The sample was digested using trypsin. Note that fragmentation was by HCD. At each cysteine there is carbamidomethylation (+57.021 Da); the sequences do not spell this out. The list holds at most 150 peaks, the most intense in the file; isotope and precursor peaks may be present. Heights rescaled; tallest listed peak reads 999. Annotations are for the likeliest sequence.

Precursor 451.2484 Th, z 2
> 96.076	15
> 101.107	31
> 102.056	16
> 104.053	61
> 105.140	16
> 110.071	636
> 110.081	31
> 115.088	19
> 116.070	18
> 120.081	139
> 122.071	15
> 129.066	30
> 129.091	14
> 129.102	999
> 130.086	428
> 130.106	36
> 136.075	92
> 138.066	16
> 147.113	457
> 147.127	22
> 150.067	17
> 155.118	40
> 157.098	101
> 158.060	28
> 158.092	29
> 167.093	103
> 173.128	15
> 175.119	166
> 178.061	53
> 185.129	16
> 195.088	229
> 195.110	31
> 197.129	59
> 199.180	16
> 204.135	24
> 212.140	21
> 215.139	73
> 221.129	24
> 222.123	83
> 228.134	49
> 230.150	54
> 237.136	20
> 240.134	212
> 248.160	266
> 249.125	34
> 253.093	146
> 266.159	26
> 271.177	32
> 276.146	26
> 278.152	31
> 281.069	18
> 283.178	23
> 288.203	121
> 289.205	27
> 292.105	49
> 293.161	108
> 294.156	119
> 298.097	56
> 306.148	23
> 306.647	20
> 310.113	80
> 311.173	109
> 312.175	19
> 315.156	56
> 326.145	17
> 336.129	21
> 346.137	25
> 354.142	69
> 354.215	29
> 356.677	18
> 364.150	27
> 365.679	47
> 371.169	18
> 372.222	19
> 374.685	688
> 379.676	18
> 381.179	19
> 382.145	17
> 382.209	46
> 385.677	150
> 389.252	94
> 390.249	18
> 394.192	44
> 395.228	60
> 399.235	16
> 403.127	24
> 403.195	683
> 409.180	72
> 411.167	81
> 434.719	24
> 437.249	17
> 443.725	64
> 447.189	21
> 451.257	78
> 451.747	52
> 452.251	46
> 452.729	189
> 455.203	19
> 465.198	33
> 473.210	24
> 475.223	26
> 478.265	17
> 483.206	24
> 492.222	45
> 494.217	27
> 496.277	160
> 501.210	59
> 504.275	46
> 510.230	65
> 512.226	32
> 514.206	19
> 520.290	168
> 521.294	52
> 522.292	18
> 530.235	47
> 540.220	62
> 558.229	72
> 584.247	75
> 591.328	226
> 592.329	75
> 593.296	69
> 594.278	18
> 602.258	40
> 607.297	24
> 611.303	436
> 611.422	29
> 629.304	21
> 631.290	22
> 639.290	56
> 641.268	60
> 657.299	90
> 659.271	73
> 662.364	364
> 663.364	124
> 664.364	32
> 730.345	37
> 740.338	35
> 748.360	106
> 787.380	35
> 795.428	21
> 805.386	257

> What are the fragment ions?
175.119 [y1], 288.203 [y2], 389.252 [y3], 520.290 [y4], 591.328 [y5], 662.364 [y6], 240.134 [b2], 311.173 [b3], 382.209 [b4], 158.092 [y1-NH3], 271.177 [y2-NH3], 372.222 [y3-NH3], 222.123 [b2-H2O], 293.161 [b3-H2O], 212.140 [a2], 283.178 [a3], 354.215 [a4], 101.107 [imm. K], 104.053 [imm. M], 289.205 [y2 isotope], 312.175 [b3 isotope], 521.294 [y4 isotope], 592.329 [y5 isotope], 663.364 [y6 isotope], 664.364 [y6 2nd isotope]

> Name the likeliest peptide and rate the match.
[-17.0265]-QKAAMTLR (99%)

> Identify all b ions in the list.
b2, b3 and b4.

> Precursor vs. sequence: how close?
Theory gives m/z 451.2498; the error is then -3.2 ppm.

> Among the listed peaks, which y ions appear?
y1, y2, y3, y4, y5 and y6.

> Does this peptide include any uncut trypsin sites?
Missed sites: 1, after K2.